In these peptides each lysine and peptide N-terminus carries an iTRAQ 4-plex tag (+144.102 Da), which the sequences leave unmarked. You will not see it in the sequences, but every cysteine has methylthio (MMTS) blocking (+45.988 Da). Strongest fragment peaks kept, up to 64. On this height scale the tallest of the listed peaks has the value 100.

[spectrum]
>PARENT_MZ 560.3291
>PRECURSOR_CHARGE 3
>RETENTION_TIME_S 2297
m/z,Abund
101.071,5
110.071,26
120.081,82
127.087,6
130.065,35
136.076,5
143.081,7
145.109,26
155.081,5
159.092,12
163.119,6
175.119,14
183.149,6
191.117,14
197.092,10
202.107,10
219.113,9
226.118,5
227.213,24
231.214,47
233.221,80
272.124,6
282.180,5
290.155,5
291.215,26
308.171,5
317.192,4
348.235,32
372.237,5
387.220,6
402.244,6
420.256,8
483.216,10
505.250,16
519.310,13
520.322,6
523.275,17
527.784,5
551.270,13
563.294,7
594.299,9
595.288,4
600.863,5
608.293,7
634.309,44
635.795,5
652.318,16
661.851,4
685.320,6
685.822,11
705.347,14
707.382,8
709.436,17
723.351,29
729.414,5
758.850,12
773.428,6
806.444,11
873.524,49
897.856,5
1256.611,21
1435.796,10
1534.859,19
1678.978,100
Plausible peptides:
* VLKEDVLNYAAR: 0.90
PTMs: only the fixed ones | Calculated monoisotopic mass: 1677.9657 Da | Precursor mass error: -0.2 ppm | Intensity explained: 13% | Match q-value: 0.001 | Protein match: Dihydrolipoamide acetyltransferase component of pyruvate dehydrogenase complex (TRITD_2Bv1G023030, A0A9R1PDK6) | Position in protein: 135-146 | Stretches of unproven order: L2-D5, N8-Y9
Labelled peaks: 873.524 is b5, 145.109 is whole tag, 175.119 is y1, 806.444 is y7, 1435.796 is y11, 594.299 is y5, 707.382 is y6, 136.076 is immonium Y, 317.192 is y3

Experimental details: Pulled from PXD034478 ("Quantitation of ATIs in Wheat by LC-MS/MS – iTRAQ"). Species in the dataset: Triticum aestivum and Triticum turgidum subsp. durum. Recorded for this sample: material: wholemeal flour (grain); extract: total extractable protein (50% 1-propanol, Tris-HCl, DTT), tryptic peptides; itraq mix: control cultivar (114, 116) and ATI-silenced line (115, 117). Digestion: trypsin. Instrument | Q Exactive HF.